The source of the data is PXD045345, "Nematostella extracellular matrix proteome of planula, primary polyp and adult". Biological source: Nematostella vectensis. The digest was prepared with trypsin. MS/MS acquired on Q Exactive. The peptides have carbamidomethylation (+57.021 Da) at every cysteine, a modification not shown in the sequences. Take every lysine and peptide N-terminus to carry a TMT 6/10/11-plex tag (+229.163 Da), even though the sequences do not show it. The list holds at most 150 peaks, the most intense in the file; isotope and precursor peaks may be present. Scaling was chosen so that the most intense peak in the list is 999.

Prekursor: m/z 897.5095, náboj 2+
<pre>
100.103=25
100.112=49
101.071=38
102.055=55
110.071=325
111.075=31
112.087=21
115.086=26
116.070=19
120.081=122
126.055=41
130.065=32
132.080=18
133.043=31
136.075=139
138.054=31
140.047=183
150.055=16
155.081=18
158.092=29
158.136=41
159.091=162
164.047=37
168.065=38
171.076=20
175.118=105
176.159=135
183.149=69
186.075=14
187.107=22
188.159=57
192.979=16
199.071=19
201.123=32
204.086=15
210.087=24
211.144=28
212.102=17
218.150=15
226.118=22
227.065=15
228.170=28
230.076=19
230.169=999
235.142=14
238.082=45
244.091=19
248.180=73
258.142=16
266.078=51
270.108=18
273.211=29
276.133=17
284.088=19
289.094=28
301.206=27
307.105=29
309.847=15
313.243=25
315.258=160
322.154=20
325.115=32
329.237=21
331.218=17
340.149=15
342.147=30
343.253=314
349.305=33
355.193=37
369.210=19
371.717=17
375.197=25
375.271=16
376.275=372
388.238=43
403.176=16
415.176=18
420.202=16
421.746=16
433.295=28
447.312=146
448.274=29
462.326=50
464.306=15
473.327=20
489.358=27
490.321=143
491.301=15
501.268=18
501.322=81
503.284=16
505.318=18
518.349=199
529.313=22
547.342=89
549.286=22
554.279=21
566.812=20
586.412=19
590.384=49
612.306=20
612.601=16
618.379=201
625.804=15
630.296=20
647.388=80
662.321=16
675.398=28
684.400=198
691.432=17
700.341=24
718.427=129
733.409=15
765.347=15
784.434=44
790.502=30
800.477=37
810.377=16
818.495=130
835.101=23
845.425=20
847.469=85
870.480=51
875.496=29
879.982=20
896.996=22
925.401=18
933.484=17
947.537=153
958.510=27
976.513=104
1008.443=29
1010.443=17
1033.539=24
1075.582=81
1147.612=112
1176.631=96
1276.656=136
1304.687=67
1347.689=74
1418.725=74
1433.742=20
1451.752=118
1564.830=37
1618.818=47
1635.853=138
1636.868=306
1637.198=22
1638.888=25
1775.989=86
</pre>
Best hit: LFQTVEEAEAAK
Match confidence: high
Protein's organism: Nematostella vectensis; Observed mass: 1793.004 Da; Residues the ladder does not order: none
Matched peaks: 230.169: tag ion, 376.275: y(1)+, 343.253: b(1)+, 618.379: b(3)+, 518.349: y(3)+, 315.258: a(1)+, 947.537: b(6)+, 447.312: y(2)+, 490.321: b(2)+, 1276.656: b(9)+, 818.495: b(5)+, 718.427: y(5)+, 120.081: immonium F, 1451.752: y(11)+, 1147.612: b(8)+, 976.513: y(7)+, 1176.631: y(9)+, 847.469: y(6)+, 1075.582: y(8)+, 501.322: y(3)-NH3+, 647.388: y(4)+, 1347.689: b(10)+, 1418.725: b(11)+, 1304.687: y(10)+, 102.055: immonium E, 462.326: a(2)+, 590.384: a(3)+, 101.071: immonium Q, 800.477: b(5)-H2O+, 201.123: TV internal, 790.502: a(5)+, 958.510: y(7)-H2O+, 1433.742: y(11)-H2O+, 276.133: FQ internal